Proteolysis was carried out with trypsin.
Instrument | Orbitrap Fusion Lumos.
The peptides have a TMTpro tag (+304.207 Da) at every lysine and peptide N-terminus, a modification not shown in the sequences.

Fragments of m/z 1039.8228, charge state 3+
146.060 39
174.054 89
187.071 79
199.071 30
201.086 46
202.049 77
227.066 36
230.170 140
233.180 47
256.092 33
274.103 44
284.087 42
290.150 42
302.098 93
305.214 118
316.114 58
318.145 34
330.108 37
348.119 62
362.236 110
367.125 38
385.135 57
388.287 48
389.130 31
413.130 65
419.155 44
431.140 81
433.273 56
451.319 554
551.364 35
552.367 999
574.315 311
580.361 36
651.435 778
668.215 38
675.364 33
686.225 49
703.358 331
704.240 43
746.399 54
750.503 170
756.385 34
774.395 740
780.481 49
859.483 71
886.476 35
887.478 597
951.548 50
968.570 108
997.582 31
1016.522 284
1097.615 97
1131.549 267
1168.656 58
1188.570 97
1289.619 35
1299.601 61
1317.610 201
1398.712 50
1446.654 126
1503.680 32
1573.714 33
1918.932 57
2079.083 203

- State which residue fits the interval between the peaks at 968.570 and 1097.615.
  Subtraction gives 129.045, which matches the residue mass of glutamate (E) (129.043).

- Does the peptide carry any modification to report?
  Reportable modification: yes; dioxidation on W19.

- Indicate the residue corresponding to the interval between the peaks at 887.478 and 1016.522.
  A difference of 129.044 is observed; it matches glutamate (E), residue mass 129.043.

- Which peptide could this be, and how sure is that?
  GPDEAIEDGEEGSEDDAEW(diox)VVTK
Confidence in the match: highly likely, 90%
Not ruled out: -

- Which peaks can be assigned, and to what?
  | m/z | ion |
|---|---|
| 187.071 | int GE |
| 201.086 | int EA |
| 256.092 | int EGS-H2O |
| 274.103 | int EGS |
| 284.087 | int EDG-H2O |
| 290.150 | int W(diox)V-CO |
| 302.098 | int EDG |
| 305.214 | whole tag |
| 316.114 | int DEA |
| 318.145 | int W(diox)V |
| 330.108 | int EW(diox)-H2O |
| 348.119 | int EW(diox) |
| 362.236 | b1 |
| 389.130 | int GSED |
| 419.155 | int AEW(diox) |
| 431.140 | int EDGE |
| 451.319 | y1 |
| 552.367 | y2 |
| 574.315 | b3 |
| 651.435 | y3 |
| 675.364 | a4 |
| 703.358 | b4 |
| 746.399 | a5 |
| 750.503 | y4 |
| 756.385 | b5-H2O |
| 774.395 | b5 |
| 859.483 | a6 |
| 887.478 | b6 |
| 951.548 | y5-NH3 |
| 968.570 | y5 |
| 1016.522 | b7 |
| 1097.615 | y6 |
| 1131.549 | b8 |
| 1168.656 | y7 |
| 1188.570 | b9 |
| 1289.619 | a10 |
| 1299.601 | b10-H2O |
| 1317.610 | b10 |
| 1398.712 | y9 |
| 1446.654 | b11 |
| 1503.680 | b12 |